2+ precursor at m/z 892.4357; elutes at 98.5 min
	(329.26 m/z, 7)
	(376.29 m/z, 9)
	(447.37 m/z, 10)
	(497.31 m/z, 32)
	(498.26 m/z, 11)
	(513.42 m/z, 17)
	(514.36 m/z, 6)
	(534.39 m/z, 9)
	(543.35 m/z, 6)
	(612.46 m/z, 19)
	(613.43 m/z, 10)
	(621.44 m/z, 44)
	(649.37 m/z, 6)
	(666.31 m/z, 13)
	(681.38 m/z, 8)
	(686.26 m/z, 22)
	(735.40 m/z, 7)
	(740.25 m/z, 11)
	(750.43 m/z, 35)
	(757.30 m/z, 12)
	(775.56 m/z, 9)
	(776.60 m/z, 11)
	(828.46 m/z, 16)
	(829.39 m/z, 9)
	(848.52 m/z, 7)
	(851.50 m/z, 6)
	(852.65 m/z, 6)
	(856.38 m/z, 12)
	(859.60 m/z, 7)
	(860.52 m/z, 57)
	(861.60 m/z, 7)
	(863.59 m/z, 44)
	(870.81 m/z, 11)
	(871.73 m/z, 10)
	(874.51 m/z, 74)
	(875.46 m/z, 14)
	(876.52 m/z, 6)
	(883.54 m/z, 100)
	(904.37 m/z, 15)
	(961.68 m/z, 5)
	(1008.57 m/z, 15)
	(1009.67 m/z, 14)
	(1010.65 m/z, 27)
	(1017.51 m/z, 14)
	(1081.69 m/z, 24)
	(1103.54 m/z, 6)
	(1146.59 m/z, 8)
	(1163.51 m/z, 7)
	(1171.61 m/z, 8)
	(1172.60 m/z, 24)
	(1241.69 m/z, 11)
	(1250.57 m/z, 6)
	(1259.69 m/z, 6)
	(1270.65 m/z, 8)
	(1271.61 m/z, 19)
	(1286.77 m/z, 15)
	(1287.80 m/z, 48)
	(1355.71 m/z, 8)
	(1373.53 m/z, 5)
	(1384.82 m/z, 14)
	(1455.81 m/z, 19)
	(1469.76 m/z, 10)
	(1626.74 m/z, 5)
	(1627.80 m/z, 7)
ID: QWNNC[+57.0215]AFLESSAK[+229.1629]
Certainty: near certain
Mods: carbamidomethylation on C5 and a TMT 6/10/11-plex tag on K13 | Elemental formula: C75[13C]4H119N20[15N]O24S | Calculated mass: 1782.8562 Da | Bond coverage: 12 of 12 | Protein: Ras-related protein Rap-1b (Rap1b, Q99JI6) | Position in protein: 137-149 | Organism: Mus musculus
Ions assigned:
mz,ion
376.29,y1
447.37,y2
534.39,y3
543.35,b4
612.46,y9-H2O++
621.44,y4
686.26,b5-NH3
735.40,y11++
750.43,y5
757.30,b6-NH3
828.46,y12++
863.59,y6
883.54,p-H2O++
904.37,b7-NH3
1010.65,y7
1017.51,b8-NH3
1081.69,y8
1146.59,b9-NH3
1163.51,b9
1241.69,y9
1250.57,b10
1355.71,y10
1469.76,y11

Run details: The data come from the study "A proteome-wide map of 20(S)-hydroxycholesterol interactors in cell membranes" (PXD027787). organism=Mus musculus. Experimental condition: strain: NIH3T3; material: cell lysate; extract: biotinylated 20(S)-hydroxycholesterol probe pulldown; method: TMT6plex labelling, real-time search. Proteolysis was carried out with trypsin. The technique used to fragment the peptides was CID. Fragment m/z values are accurate only to about 0.5.